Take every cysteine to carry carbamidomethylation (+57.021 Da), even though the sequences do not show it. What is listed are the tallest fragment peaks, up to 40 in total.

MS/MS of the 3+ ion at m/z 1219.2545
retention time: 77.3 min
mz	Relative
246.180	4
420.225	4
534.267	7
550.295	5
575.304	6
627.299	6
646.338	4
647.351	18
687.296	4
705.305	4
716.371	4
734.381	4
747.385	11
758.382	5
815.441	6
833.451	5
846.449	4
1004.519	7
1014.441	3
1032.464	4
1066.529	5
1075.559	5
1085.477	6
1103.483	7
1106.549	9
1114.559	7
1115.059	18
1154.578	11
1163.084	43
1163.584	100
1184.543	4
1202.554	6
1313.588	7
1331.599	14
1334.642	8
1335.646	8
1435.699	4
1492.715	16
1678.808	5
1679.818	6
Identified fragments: [(246.180, "y2"), (575.304, "y5"), (646.338, "y6"), (747.385, "y7"), (846.449, "y8"), (1004.519, "y10"), (1075.559, "y11"), (1334.642, "y14"), (1435.699, "y15"), (1492.715, "y16"), (1678.808, "y18"), (1114.559, "y23(2+)"), (1163.084, "y24(2+)"), (705.305, "b8"), (1032.464, "b11"), (1103.483, "b12"), (1202.554, "b13"), (1331.599, "b14"), (1154.578, "y24-17(2+)"), (687.296, "b8-18"), (1014.441, "b11-18"), (1085.477, "b12-18"), (1184.543, "b13-18"), (1313.588, "b14-18"), (420.225, "internal PPPQ"), (534.267, "internal PPPQN"), (550.295, "internal PPQNI"), (627.299, "internal PETAVE"), (647.351, "internal PPPQNI"), (1115.059, "y23(2+)+i"), (1163.584, "y24(2+)+i"), (1335.646, "y14+i"), (1679.818, "y18+i")]
Sequence: VSAGTSDSPETAVEPPPQNISVGTN[Deamidated]GSASAVTAAEEVK (prob. 85%)
Modifications: deamidation on N25
Calculated mass: 3654.7384 Da
Precursor error: +0.9 ppm
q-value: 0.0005
Organism: Pisum sativum
Residues the ladder does not order: V1-S8, P9-T11, P16-I20, S21-V22, N25-S27, S29-A30, A34-E36, V37-K38

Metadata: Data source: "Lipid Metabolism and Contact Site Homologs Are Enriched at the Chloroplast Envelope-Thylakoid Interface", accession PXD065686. organism=Lathyrus oleraceus. Sample conditions: material: chloroplast membrane fraction; extract: sucrose gradient membrane fraction, in-gel tryptic digest. Protein cleavage by trypsin. Acquisition was done on Orbitrap Eclipse.